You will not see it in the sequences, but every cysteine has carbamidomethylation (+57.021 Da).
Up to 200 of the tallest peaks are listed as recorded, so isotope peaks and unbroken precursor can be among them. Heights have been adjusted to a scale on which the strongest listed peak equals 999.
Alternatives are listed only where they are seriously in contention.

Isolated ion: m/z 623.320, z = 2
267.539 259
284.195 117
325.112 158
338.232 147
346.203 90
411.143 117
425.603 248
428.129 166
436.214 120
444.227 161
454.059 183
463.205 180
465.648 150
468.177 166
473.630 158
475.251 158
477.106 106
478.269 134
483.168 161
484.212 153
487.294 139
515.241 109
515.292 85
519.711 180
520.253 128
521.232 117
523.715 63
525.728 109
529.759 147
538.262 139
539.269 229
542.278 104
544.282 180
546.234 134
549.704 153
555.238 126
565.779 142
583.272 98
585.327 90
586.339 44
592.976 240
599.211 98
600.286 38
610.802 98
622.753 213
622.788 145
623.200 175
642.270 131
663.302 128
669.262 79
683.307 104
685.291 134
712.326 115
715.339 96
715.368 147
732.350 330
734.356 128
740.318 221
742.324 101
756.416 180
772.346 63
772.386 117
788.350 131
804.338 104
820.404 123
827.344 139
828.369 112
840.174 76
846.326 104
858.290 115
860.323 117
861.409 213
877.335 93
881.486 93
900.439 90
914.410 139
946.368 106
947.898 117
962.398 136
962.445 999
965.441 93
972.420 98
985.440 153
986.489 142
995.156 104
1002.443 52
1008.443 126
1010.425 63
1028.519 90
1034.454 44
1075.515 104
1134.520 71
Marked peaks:
y(3) +KQA	346.20
y(4) +E	475.25
y(7) +AEG	732.35
y(8) +E	861.41
y(9) +T	962.45
y(10) +I	1075.52
y(10)^2+	538.26
b(3) +AVI	284.20
b(6) +TEA	585.33
b(9) +EGE	900.44
b(10) +K	1028.52
y(5)-NH3	515.24
y(7)-NH3	715.34
y(10)-NH3^2+	529.76
Best match: AVITEAEGEKQA
Assignment confidence: 99%
Calculated monoisotopic mass: 1244.6248 Da
Explained intensity: 22%
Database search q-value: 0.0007
Protein match: Protein QmcA (CCNA_03485, A0A0H3CDE5)
Measured neutral mass: 1244.625 Da
Termini: one end was not made by the enzyme
Order not shown by the fragments: A1-V2, E7-G8, Q11-A12

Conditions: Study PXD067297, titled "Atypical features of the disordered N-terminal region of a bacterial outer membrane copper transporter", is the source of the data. In terms of species, the sample is from Caulobacter vibrioides NA1000. The sample: strain: NA1000; medium: PYE. The digesting enzyme was trypsin. Data acquired on timsTOF Pro.